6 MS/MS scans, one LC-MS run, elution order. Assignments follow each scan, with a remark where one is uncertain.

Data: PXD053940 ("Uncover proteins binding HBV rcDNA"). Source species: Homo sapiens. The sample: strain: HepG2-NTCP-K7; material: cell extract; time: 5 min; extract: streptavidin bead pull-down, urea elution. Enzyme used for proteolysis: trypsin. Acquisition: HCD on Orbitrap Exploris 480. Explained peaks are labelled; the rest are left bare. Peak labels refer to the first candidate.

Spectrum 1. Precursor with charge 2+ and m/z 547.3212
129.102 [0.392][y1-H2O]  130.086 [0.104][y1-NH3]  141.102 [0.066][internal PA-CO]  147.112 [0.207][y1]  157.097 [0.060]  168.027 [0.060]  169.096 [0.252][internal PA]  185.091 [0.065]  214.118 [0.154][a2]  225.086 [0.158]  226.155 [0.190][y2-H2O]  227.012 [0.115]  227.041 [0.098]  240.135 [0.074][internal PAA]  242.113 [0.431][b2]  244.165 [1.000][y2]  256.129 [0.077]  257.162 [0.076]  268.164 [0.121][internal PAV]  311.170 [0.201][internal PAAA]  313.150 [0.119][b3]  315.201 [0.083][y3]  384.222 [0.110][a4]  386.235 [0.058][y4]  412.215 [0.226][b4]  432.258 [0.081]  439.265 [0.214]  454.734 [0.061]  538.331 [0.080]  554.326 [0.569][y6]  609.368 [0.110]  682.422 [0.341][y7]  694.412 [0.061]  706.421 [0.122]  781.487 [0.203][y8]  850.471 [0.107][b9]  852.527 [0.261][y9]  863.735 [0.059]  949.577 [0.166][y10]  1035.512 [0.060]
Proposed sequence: (+57.02)-SPAVKPAAAPK
ID confidence: very likely
Monoisotopic mass: 1092.6291 Da
Mass error: -1.2 ppm
Explained intensity: 78%
Bonds covered: 9 of 10
Residues the ladder does not order: P6-A7

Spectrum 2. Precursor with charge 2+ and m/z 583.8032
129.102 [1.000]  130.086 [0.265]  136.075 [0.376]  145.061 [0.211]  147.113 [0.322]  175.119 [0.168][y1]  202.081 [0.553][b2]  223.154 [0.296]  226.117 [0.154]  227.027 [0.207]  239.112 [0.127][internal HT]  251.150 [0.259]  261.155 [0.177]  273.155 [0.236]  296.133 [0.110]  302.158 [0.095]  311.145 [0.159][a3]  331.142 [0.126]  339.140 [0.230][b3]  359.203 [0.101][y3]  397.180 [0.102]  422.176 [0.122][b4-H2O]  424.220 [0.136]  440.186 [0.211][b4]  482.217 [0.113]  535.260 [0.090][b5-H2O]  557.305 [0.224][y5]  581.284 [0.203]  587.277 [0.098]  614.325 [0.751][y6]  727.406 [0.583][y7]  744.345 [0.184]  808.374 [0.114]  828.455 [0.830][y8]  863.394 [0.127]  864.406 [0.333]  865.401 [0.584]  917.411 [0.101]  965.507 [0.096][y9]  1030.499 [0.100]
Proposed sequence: (+43.01)-SAHTLGPTPSR
ID confidence: very likely
Monoisotopic mass: 1165.5840 Da
Mass error: +6.7 ppm
Explained intensity: 41%
Bonds covered: 7 of 10
Residues the ladder does not order: S1-A2, P7-T8, P9-S10

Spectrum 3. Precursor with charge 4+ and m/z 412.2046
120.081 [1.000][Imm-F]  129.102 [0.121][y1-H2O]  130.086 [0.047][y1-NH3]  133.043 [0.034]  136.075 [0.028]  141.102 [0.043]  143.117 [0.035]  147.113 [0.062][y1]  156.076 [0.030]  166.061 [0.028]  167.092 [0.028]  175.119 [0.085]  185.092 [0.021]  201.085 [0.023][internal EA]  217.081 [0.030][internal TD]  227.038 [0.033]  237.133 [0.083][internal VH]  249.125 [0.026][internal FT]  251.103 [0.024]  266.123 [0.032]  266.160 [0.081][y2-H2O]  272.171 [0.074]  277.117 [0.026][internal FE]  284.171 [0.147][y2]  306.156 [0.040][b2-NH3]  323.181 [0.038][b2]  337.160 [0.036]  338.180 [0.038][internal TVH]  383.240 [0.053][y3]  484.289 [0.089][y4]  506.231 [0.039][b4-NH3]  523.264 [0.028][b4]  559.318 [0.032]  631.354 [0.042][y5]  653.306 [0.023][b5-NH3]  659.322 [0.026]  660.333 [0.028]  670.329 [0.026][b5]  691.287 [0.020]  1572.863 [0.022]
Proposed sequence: (+57.02)-KHEAFETDFTVHK
ID confidence: toss-up
Lower-ranked matches: KH(+57.02)EAFETDFTVHK (long shot)
The site of the modification is ambiguous.

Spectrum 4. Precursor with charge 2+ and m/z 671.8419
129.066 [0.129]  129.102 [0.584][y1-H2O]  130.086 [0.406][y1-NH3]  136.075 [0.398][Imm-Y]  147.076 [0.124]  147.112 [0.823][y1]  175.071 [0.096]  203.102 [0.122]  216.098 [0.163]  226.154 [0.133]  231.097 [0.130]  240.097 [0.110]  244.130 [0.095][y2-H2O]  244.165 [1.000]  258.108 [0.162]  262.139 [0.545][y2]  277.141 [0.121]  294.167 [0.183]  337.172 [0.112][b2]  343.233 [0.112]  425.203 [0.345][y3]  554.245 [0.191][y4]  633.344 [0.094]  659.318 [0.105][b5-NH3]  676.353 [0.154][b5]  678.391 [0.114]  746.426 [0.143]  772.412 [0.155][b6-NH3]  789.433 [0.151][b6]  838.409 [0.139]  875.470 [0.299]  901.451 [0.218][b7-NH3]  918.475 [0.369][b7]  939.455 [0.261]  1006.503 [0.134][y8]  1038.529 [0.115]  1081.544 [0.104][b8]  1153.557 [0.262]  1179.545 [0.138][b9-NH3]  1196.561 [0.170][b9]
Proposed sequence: (+43.01)-HRPELIEYDK
ID confidence: likely

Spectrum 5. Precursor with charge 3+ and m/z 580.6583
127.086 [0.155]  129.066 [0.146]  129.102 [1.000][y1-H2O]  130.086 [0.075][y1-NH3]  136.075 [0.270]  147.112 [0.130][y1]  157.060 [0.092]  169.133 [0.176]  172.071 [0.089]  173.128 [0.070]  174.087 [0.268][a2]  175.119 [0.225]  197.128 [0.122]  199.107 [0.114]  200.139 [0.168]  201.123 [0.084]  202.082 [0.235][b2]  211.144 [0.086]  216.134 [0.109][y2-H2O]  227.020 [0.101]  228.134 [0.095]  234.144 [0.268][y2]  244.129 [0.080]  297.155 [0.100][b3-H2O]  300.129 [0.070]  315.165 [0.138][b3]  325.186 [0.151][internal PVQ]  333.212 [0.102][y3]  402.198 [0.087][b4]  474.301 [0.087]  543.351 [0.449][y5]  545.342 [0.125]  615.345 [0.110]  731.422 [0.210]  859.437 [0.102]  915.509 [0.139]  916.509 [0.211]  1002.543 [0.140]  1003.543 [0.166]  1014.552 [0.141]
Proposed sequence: NSLSPVQATQK(+43.01)PLVSK
ID confidence: toss-up

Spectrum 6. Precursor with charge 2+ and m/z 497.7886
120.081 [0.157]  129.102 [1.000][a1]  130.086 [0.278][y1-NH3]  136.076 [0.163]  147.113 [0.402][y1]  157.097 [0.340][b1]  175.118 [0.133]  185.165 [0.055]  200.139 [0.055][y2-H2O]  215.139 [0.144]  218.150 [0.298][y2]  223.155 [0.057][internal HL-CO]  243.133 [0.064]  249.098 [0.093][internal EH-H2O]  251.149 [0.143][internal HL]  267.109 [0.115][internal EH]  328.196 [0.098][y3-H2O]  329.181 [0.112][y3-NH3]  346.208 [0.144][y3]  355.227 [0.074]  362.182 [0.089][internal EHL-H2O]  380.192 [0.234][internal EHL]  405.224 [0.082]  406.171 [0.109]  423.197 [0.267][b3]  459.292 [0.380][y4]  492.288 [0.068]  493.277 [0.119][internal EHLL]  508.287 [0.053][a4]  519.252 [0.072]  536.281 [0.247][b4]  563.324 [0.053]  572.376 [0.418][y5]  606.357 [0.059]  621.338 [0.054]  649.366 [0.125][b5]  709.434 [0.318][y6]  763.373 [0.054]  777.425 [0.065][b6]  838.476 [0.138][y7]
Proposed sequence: (+43.01)-LEHLLQAK
ID confidence: very likely
Monoisotopic mass: 993.5607 Da
Mass error: +1.9 ppm
Explained intensity: 81%
Bonds covered: 7 of 7
Residues the ladder does not order: none